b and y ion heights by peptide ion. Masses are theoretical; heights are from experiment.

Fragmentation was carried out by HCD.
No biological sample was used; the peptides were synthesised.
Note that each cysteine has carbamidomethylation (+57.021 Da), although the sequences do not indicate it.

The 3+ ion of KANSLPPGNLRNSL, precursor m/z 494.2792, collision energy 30
pk 132.102 198 y1
pk 200.139 30 b2
pk 219.134 53 y2
pk 257.653 40 b5^2
pk 306.179 62 b6^2
pk 314.182 24 b3
pk 354.706 11 b7^2
pk 358.706 8 y6^2
pk 401.214 197 b4
pk 435.743 177 y8^2
pk 484.270 966 y9^2
pk 489.278 114 y4
pk 514.298 999 b5
pk 574.830 9 b11^2
pk 602.362 94 y5
pk 611.351 96 b6
pk 631.852 25 b12^2
pk 675.368 92 b13^2
pk 676.868 15 y13^2
pk 716.405 137 y6
pk 765.425 29 b8
pk 773.426 288 y7
pk 870.479 725 y8
pk 879.468 33 b9
pk 967.532 94 y9

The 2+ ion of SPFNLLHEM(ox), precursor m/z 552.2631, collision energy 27
pk 166.053 92 y1
pk 185.092 319 b2
pk 295.096 87 y2
pk 332.160 134 b3
pk 386.687 4 y6^2
pk 405.219 27 b7^2
pk 432.155 336 y3
pk 446.203 120 b4
pk 460.221 131 y7^2
pk 469.740 73 b8^2
pk 508.747 999 y8^2
pk 545.239 375 y4
pk 559.287 111 b5
pk 658.323 272 y5
pk 672.372 52 b6
pk 772.366 537 y6
pk 809.430 55 b7
pk 919.434 614 y7
pk 938.473 47 b8
pk 1016.487 28 y8

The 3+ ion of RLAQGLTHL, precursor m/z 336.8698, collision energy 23
pk 132.102 537 y1
pk 235.148 51 b4^2
pk 242.150 67 y4^2
pk 269.161 415 y2
pk 270.192 935 b2
pk 341.230 999 b3
pk 370.208 745 y3
pk 469.288 124 b4
pk 483.293 162 y4
pk 526.310 243 b5
pk 540.314 745 y5

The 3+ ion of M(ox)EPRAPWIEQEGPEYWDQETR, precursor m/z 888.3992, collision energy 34
pk 175.119 375 y1
pk 276.167 324 y2
pk 277.085 109 b2
pk 301.142 58 b5^2
pk 405.209 98 y3
pk 442.708 166 b7^2
pk 499.250 77 b8^2
pk 530.239 95 b4
pk 533.268 677 y4
pk 563.771 84 b9^2
pk 601.276 126 b5
pk 612.270 214 y9^2
pk 648.295 505 y5
pk 834.374 820 y6
pk 884.408 701 b7
pk 997.437 999 y7
pk 1126.535 492 b9
pk 1223.533 543 y9
pk 1254.594 91 b10
pk 1280.554 696 y10
pk 1383.636 119 b11
pk 1409.597 271 y11
pk 1440.658 106 b12
pk 1666.698 69 y13

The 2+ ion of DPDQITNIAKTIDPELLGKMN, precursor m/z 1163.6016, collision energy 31
pk 213.087 48 b2
pk 264.101 93 y2
pk 328.114 78 b3
pk 392.196 204 y3
pk 449.218 536 y4
pk 456.173 449 b4
pk 562.302 215 y5
pk 569.257 277 b5
pk 670.304 116 b6
pk 675.386 105 y6
pk 784.347 156 b7
pk 826.412 59 b15^2
pk 897.431 277 b8
pk 901.481 999 y8
pk 968.468 129 b9
pk 1000.048 84 y18^2
pk 1016.508 143 y9
pk 1057.562 40 y19^2
pk 1097.575 286 b20^2
pk 1106.088 270 y20^2
pk 1129.592 51 y10
pk 1197.611 89 b11
pk 1230.640 130 y11
pk 1310.695 212 b12
pk 1358.735 61 y12
pk 1425.722 431 b13
pk 1429.772 184 y13
pk 1542.856 48 y14
pk 1656.899 38 y15
pk 1757.947 70 y16

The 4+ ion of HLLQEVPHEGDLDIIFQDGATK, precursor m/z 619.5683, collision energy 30
pk 147.113 37 y1
pk 248.160 33 y2
pk 251.150 157 b2
pk 364.234 30 b3
pk 376.219 81 y4
pk 383.690 90 y7^2
pk 440.232 35 y8^2
pk 491.246 115 y5
pk 542.283 12 b9^2
pk 619.305 442 y6
pk 619.656 90 b16^3
pk 621.336 49 b5
pk 628.307 69 b11^2
pk 684.849 59 b12^2
pk 720.404 75 b6
pk 742.362 999 b13^2
pk 742.374 999 y20^3
pk 743.371 301 b20^3
pk 766.373 553 y7
pk 798.904 411 b14^2
pk 855.446 75 b15^2
pk 879.457 122 y8
pk 954.516 21 b8

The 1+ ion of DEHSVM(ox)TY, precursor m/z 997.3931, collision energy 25
pk 382.136 507 b3
pk 430.164 65 y3
pk 469.168 745 b4
pk 568.236 906 b5
pk 616.265 72 y5
pk 715.272 999 b6
pk 753.324 615 y6
pk 816.319 542 b7
pk 882.366 162 y7

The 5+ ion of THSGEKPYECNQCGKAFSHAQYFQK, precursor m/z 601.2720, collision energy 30
pk 147.113 225 y1
pk 239.114 999 b2
pk 275.171 57 y2
pk 326.146 117 b3
pk 369.182 44 b7^2
pk 392.703 22 y6^2
pk 422.240 98 y3
pk 450.714 28 b8^2
pk 452.235 20 y11^3
pk 461.233 63 y7^2
pk 471.242 30 y12^3
pk 504.749 59 y8^2
pk 512.210 114 b5
pk 515.235 58 b9^2
pk 524.586 38 y13^3
pk 567.272 31 y14^3
pk 578.283 48 y9^2
pk 585.303 201 y4
pk 613.801 218 y10^2
pk 640.305 130 b6
pk 652.272 104 b11^2
pk 658.630 107 y16^3
pk 677.849 39 y11^2
pk 694.632 42 b18^3
pk 701.644 101 y17^3
pk 706.359 201 y12^2
pk 713.362 155 y5
pk 716.302 58 b12^2
pk 740.318 53 b19^3
pk 755.998 67 y18^3
pk 784.399 244 y6
pk 786.375 138 y13^2
pk 788.349 433 y19^3
pk 806.683 53 b21^3
pk 861.038 52 b22^3
pk 921.458 36 y7
pk 987.441 45 y16^2